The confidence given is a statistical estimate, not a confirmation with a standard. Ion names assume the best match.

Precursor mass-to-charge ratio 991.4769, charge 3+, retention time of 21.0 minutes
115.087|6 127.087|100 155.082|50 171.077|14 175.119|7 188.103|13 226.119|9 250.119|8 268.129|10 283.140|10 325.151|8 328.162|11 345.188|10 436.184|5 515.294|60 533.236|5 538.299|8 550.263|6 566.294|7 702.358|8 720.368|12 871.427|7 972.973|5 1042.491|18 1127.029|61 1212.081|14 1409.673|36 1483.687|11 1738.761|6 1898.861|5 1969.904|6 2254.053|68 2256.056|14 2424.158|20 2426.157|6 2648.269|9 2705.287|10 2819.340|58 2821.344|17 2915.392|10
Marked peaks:
a2: 127.087
b2: 155.082
int(P[Oxidation]G): 171.077
y1: 175.119
int(PQ): 226.119
b3-H2O: 250.119
b3: 268.129
int(GPQ): 283.140
b4: 325.151
y3-NH3: 328.162
y3: 345.188
y5: 515.294
b6-NH3: 533.236
b6: 550.263
int(P[Oxidation]GPQGL): 566.294
b8-H2O: 702.358
b8: 720.368
y9: 871.427
y11: 1042.491
y24^2: 1127.029
y26^2: 1212.081
y30^2: 1409.673
y15: 1483.687
y20: 1898.861
y21: 1969.904
b25: 2256.056
y28: 2648.269
y29: 2705.287
y31: 2915.392
ID: GPP[Oxidation]GPQGLP[Oxidation]GLAGTAGEP[Oxidation]GRDGNPGSDGLP[Oxidation]GR (tentative)
Observed mass: 2971.409 Da

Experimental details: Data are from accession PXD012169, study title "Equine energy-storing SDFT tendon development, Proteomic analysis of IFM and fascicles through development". The sample was taken from Equus caballus. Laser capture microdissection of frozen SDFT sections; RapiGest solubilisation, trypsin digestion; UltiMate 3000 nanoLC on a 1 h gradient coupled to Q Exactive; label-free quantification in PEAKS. Cleaved with trypsin. Instrument | Q Exactive.